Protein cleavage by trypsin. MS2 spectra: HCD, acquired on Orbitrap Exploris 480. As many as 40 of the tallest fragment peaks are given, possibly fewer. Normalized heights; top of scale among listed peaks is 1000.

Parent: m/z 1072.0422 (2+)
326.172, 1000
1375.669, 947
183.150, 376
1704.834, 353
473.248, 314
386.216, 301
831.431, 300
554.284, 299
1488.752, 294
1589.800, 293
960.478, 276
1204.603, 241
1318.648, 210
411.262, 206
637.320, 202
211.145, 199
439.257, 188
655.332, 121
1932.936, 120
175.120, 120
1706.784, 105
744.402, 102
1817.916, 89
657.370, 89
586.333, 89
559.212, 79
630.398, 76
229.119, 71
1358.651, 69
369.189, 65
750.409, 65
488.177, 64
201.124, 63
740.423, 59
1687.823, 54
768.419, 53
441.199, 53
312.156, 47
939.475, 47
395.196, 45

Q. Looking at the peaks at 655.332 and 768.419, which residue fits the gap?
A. Gap of 113.087 observed, consistent with residue mass 113.084 for leucine or isoleucine (L/I).

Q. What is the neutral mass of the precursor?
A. The neutral mass is 2142.070 Da, from (m/z − 1.00728) × 2.

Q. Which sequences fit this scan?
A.
1) PLDIDTLGNMLESSALSPNR - confident, 99%

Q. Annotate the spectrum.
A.
m/z 175.120: y1+
m/z 386.216: y3+
m/z 473.248: y4+
m/z 586.333: y5+
m/z 657.370: y6+
m/z 744.402: y7+
m/z 831.431: y8+
m/z 960.478: y9+
m/z 1204.603: y11+
m/z 1318.648: y12+
m/z 1375.669: y13+
m/z 1488.752: y14+
m/z 1589.800: y15+
m/z 1704.834: y16+
m/z 1817.916: y17+
m/z 1932.936: y18+
m/z 211.145: b2+
m/z 326.172: b3+
m/z 439.257: b4+
m/z 554.284: b5+
m/z 655.332: b6+
m/z 768.419: b7+
m/z 939.475: b9+
m/z 369.189: y3-NH3+
m/z 1358.651: y13-NH3+
m/z 637.320: b6-H2O+
m/z 750.409: b7-H2O+
m/z 183.150: a2+
m/z 411.262: a4+
m/z 740.423: a7+
m/z 201.124: int(LS)
m/z 229.119: int(LD)

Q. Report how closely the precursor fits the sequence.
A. With a calculated m/z of 1072.0386, the error comes to +3.3 ppm.

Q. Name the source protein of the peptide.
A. Phenoloxidase subunit 2 (Q27452), residues 340 to 359; the same sequence is also encoded elsewhere (other genes: 2).

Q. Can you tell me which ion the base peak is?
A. The ion b3+ accounts for m/z 326.172: the first 3 residues (PLD), charge 1+.

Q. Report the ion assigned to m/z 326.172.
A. The ion at m/z 326.172 is b3+, corresponding to the first 3 residues (PLD), charge 1+.